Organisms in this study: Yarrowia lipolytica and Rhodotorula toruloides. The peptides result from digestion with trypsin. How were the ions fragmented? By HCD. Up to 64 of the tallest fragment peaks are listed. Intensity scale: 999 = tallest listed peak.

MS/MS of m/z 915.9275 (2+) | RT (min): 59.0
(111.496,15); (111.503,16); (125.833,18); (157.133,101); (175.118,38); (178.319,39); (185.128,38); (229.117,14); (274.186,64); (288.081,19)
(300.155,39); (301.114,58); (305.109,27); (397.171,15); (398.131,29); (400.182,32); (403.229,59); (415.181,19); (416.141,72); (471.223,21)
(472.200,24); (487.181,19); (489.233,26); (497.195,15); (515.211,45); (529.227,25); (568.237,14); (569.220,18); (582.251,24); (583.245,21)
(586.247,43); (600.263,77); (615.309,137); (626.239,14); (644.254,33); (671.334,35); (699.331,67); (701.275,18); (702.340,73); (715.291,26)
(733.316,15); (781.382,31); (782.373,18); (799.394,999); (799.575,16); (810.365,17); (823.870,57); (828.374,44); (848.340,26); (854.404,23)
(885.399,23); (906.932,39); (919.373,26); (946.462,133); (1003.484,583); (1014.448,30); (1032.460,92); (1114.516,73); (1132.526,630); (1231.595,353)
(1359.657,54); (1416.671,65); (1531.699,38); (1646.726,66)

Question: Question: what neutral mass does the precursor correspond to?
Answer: M = (m/z − 1.00728) × 2 = 1829.840 Da.

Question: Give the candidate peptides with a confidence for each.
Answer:
* AIDN[Deamidated]GQVEGFPSPDEVR (prob. 0.99)

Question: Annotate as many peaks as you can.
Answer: y7 (799.39), y10 (1132.53), y9 (1003.48), y11 (1231.60), y5 (615.31), y8 (946.46), a2 (157.13), b10 (1032.46), b6 (600.26), y10-H2O (1114.52), y6 (702.34), DN[Deamidated]GQ internal (416.14), b7 (699.33), y15 (1646.73), y13 (1416.67), y2 (274.19), y3 (403.23), N[Deamidated]GQ internal (301.11), y15 2+ (823.87), y12 (1359.66), b8 (828.37), b3 (300.16), y1 (175.12), y14 (1531.70), b2 (185.13), a7 (671.33), N[Deamidated]GQV internal (400.18), y7-H2O (781.38), b10-H2O (1014.45), b6-H2O (582.25), b5 (472.20), b9 (885.40), b4 (415.18), DN[Deamidated]G internal (288.08), y7-NH3 (782.37), b8-H2O (810.37), b4-H2O (397.17), ID internal (229.12)

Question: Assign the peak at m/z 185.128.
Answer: The ion b2 gives the peak at m/z 185.128; it corresponds to the first 2 residues (AI), charge 1+.

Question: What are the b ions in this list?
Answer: b2, b3, b4, b5, b6, b7, b8, b9 and b10.

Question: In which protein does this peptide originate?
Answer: Elongation factor 3 (Rt10032_c08g3424, A0A511KGA9, Rhodotorula toruloides), residues 505 to 521 (not unique: other genes encoding it, 2).